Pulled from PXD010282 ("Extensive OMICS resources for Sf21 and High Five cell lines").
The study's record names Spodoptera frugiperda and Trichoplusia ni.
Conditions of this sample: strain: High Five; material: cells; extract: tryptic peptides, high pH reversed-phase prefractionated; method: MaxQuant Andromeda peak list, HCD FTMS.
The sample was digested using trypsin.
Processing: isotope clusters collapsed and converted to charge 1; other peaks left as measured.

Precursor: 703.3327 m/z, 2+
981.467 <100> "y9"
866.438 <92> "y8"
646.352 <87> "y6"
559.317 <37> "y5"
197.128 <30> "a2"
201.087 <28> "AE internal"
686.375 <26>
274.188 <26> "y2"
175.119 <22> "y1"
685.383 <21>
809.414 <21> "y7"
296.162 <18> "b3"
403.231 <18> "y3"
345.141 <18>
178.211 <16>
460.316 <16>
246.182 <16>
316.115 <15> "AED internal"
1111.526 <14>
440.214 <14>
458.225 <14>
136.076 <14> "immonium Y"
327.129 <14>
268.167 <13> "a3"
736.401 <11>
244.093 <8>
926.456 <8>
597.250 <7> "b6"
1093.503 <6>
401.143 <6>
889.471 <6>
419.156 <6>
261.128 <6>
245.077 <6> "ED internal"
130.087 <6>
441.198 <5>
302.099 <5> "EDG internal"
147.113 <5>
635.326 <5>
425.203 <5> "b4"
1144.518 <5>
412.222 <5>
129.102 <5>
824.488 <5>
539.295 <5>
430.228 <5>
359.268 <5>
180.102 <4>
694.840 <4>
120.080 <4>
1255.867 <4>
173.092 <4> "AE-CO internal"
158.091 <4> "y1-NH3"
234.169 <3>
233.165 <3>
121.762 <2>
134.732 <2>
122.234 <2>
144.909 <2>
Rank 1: [Glu->pyro-Glu]-ELAEDGYSGVEVR (75%)